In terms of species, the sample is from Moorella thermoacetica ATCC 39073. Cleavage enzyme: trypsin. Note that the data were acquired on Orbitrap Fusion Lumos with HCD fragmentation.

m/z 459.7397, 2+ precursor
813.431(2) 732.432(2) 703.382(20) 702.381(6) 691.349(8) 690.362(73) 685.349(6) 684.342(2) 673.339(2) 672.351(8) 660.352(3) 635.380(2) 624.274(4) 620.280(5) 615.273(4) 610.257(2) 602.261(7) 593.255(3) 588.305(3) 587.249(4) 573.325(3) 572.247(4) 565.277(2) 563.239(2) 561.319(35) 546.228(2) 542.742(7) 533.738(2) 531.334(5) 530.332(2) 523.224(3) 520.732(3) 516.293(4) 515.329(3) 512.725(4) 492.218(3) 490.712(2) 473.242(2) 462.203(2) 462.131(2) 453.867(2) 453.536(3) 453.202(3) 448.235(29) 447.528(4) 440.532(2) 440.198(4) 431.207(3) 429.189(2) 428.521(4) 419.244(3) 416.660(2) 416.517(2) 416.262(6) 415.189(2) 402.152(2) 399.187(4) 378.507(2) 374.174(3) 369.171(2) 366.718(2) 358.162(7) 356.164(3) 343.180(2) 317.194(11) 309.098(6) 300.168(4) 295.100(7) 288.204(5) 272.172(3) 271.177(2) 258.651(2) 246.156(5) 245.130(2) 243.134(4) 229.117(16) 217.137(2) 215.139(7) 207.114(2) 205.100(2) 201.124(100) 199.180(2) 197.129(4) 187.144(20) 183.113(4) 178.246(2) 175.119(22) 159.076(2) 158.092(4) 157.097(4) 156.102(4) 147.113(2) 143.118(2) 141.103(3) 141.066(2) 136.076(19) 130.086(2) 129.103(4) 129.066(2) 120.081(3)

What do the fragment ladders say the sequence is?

Charge 2+ and m/z 459.7397 put the neutral mass of the precursor at 917.465 Da.

y ions, from the C-terminus, starting at water plus a proton (19.018):
y1 175.119: +156.101 = R
y2 246.156: +71.037 = A
y3 317.194: +71.038 = A
y4 448.235: +131.041 = M
y5 561.319: +113.084 = L/I
y6 690.362: +129.043 = E
MH+ minus the last y ion: 228.11 = a mass that would fit D + L/I, or E + V, or M + P

b ladder as read from the N-terminus, with a proton (1.007) as the base:
b2 229.117: +228.110 = a mass that would fit D + L/I, or E + V, or M + P
b3 358.162: +129.045 = E

That gives <228.110>ELMAAR; these steps do not settle the rest. Each L may be isoleucine.

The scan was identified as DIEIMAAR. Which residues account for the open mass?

228.110 = DI (calculated 228.111)
Whole peptide: calculated 917.464 Da, measured 917.465.

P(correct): 99%
Fragment assignments:
y1-NH3	158.092
y1	175.119
a2	201.124
IE-CO internal	215.139
b2	229.117
IE internal	243.134
y2	246.156
y3-NH3	300.168
y3	317.194
EIM-H2O internal	356.164
b3	358.162
EIM internal	374.174
y4-NH3	431.207
y4	448.235
y5	561.319
y6-H2O	672.351
y6-NH3	673.339
y6	690.362